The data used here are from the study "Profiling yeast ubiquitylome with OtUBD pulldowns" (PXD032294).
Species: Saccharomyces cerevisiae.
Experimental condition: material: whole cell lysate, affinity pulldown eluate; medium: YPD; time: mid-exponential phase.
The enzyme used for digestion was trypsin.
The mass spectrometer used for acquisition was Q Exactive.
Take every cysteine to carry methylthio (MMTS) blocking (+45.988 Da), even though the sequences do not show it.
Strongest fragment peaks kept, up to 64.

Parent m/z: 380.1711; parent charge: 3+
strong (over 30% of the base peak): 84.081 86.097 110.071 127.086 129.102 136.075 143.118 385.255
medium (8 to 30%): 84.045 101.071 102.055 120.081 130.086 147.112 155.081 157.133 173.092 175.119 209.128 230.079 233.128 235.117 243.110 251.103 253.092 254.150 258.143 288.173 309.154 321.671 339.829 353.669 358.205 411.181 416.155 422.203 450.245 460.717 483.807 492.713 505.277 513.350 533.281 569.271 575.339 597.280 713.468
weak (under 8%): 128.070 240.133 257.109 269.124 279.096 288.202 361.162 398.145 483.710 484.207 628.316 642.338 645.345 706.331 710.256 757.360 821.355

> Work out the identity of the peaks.
147.11 [y1], 422.20 [y3], 569.27 [y4], 706.33 [y5], 353.67 [y5(2+)], 821.36 [y6], 411.18 [y6(2+)], 492.71 [y7(2+)], 361.16 [y8(3+)], 155.08 [b2], 129.10 [y1-H2O], 130.09 [y1-NH3], 258.14 [y2-NH3], 358.21 [y3-CH4SO], 505.28 [y4-CH4SO], 321.67 [y5-CH4SO(2+)], 757.36 [y6-CH4SO], 460.72 [y7-CH4SO(2+)], 483.71 [y7-H2O(2+)], 484.21 [y7-NH3(2+)], 127.09 [a2], 416.16 [internal-YDH], 84.05 [immonium Q-NH3], 84.08 [immonium K-NH3], 101.07 [immonium Q], 110.07 [immonium H], 120.08 [immonium F], 136.08 [immonium Y]

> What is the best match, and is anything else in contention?
1. GPYDHFM[Oxidation]QK (99%)